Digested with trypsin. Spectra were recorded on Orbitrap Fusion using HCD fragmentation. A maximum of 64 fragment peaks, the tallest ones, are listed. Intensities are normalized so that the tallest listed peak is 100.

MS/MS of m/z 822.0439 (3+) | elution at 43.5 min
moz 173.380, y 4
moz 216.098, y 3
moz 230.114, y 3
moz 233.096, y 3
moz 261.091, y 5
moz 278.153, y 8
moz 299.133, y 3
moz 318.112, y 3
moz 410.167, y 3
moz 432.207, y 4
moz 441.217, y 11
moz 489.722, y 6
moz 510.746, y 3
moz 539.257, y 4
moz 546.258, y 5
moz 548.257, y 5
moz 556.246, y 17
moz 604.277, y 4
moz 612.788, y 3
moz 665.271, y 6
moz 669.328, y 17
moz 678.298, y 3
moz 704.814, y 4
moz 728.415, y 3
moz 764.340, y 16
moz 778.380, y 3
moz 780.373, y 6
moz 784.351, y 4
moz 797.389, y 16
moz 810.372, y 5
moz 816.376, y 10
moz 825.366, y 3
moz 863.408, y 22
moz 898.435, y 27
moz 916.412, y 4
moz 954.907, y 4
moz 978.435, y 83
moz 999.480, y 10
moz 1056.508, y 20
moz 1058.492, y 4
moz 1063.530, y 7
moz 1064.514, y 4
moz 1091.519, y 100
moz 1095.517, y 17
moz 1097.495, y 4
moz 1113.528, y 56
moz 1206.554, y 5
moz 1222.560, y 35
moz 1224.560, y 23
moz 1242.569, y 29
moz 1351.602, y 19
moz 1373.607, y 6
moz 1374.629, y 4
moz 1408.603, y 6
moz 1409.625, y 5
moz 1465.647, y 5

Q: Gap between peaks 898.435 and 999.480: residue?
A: Gap of 101.045 observed, consistent with residue mass 101.048 for threonine (T).

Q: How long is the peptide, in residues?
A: It has 22 residues.

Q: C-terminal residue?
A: K, that is, lysine.

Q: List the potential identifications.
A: (-17.03)-QFGPDHVVDLMEGGTTQLDYMK
ID confidence: 99%

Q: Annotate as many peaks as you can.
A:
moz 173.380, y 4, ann ?
moz 216.098, y 3, ann GGT internal
moz 230.114, y 3, ann TQ internal
moz 233.096, y 3, ann ME-CO internal
moz 261.091, y 5, ann ME internal
moz 278.153, y 8, ann y2
moz 299.133, y 3, ann ?
moz 318.112, y 3, ann MEG internal
moz 410.167, y 3, ann ?
moz 432.207, y 4, ann b8++
moz 441.217, y 11, ann y3
moz 489.722, y 6, ann b9++
moz 510.746, y 3, ann ?
moz 539.257, y 4, ann ?
moz 546.258, y 5, ann b10++
moz 548.257, y 5, ann y10-H2O++
moz 556.246, y 17, ann y4
moz 604.277, y 4, ann ?
moz 612.788, y 3, ann y11-H2O++
moz 665.271, y 6, ann b6
moz 669.328, y 17, ann y5
moz 678.298, y 3, ann y12-H2O++
moz 704.814, y 4, ann b13++
moz 728.415, y 3, ann ?
moz 764.340, y 16, ann b7
moz 778.380, y 3, ann ?
moz 780.373, y 6, ann ?
moz 784.351, y 4, ann ?
moz 797.389, y 16, ann y6
moz 810.372, y 5, ann ?
moz 816.376, y 10, ann parent-NH3+++
moz 825.366, y 3, ann b16-H2O++
moz 863.408, y 22, ann b8
moz 898.435, y 27, ann y7
moz 916.412, y 4, ann ?
moz 954.907, y 4, ann ?
moz 978.435, y 83, ann b9
moz 999.480, y 10, ann y8
moz 1056.508, y 20, ann y9
moz 1058.492, y 4, ann ?
moz 1063.530, y 7, ann a10
moz 1064.514, y 4, ann ?
moz 1091.519, y 100, ann b10
moz 1095.517, y 17, ann y10-H2O
moz 1097.495, y 4, ann ?
moz 1113.528, y 56, ann y10
moz 1206.554, y 5, ann ?
moz 1222.560, y 35, ann b11
moz 1224.560, y 23, ann y11-H2O
moz 1242.569, y 29, ann y11
moz 1351.602, y 19, ann b12
moz 1373.607, y 6, ann y12
moz 1374.629, y 4, ann ?
moz 1408.603, y 6, ann ?
moz 1409.625, y 5, ann ?
moz 1465.647, y 5, ann b14